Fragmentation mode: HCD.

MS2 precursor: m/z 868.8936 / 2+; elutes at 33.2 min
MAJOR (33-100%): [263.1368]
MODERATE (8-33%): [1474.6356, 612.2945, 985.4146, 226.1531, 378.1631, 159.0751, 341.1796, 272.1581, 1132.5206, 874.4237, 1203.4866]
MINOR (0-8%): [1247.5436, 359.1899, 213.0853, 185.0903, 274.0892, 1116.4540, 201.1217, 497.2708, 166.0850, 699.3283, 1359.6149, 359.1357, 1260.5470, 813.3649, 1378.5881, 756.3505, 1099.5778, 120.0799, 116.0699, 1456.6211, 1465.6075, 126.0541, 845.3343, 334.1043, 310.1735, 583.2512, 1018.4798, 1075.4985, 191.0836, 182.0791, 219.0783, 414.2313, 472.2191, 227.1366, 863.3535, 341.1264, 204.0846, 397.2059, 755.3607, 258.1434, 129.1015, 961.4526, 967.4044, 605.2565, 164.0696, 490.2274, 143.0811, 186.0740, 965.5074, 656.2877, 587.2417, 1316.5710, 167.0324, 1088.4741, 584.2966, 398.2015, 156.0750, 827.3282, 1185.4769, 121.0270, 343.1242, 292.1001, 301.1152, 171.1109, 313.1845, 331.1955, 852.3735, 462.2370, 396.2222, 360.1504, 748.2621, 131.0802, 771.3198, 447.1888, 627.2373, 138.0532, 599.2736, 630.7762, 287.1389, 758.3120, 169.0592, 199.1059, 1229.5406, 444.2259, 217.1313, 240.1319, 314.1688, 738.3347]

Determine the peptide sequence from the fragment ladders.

A precursor at m/z 868.8936 with charge 2+ means a neutral mass of 1735.773 Da.

For the y series, read from the C-terminus and start from water plus a proton (19.018):
y1 166.0850: +147.0672 = F
y2 263.1368: +97.0518 = P
y3 378.1631: +115.0263 = D
y? 874.4237: +496.2606 = a gap of unknown composition
y? 961.4526: +87.0289 = S
y? 1018.4798: +57.0272 = G
y? 1075.4985: +57.0187 = G
y? 1132.5206: +57.0221 = G
y? 1247.5436: +115.0230 = D
y? 1378.5881: +131.0445 = M
y? 1465.6075: +87.0194 = S
Mass difference, last y ion to MH+: 271.17 = a gap of unknown composition

The b series is read from the N-terminus and starts from a proton (1.007):
b2 159.0751: +158.0678 = tentatively A + S, or G + T, order unknown
b3 272.1581: +113.0830 = L/I
b4 359.1899: +87.0318 = S
b5 490.2274: +131.0375 = M
b6 605.2565: +115.0291 = D
b? 863.3535: +258.0970 = possibly E + E
b? 1260.5470: +397.1935 = a gap of unknown composition
b? 1359.6149: +99.0679 = V
b? 1474.6356: +115.0207 = D
Spacing between the final b ion and MH+ minus water: 244.13 = tentatively F + P, or L/I + M, order unknown

That gives {158.0678}LSMDGGGS{397.1935}VDPF; these steps do not settle the rest. Any L could be I.

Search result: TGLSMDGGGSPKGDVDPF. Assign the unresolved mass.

158.0678 Da is TG, whose residues add up to 158.069.
397.1935 Da is PKGD, whose residues add up to 397.196.
Its calculated mass is 1735.772 Da, and the precursor gives 1735.773.

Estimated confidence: near certain, 99%
Fragment matches: 263.1368 [y2]; 1474.6356 [b16]; 612.2945 [internal-PKGDVD]; 226.1531 [internal-PK]; 378.1631 [y3]; 159.0751 [b2]; 341.1796 [b4-18]; 272.1581 [b3]; 1132.5206 [y12]; 874.4237 [y8]; 1247.5436 [y13]; 359.1899 [b4]; 213.0853 [internal-DP]; 185.0903 [internal-SP]; 201.1217 [internal-LS]; 497.2708 [internal-PKGDV]; 166.0850 [y1]; 1359.6149 [b15]; 1260.5470 [b14]; 1378.5881 [y14]; 120.0799 [F immonium]; 1456.6211 [b16-18]; 1465.6075 [y15]; 845.3343 [b10-18]; 334.1043 [internal-SMD]; 1018.4798 [y10]; 1075.4985 [y11]; 191.0836 [internal-SM-28]; 219.0783 [internal-SM]; 472.2191 [b5-18]; 863.3535 [b10]; 258.1434 [internal-GLS]; 961.4526 [y9]; 605.2565 [b6]; 490.2274 [b5]; 587.2417 [b6-18]; 398.2015 [internal-PKGD]; 171.1109 [internal-GL]; 313.1845 [internal-SPK]; 331.1955 [a4]; 462.2370 [a5]; 360.1504 [y3-18]; 131.0802 [a2]; 447.1888 [internal-LSMD]; 630.7762 [b14^2]; 758.3120 [b9-18]; 1229.5406 [y13-18]; 240.1319 [internal-GLS-18]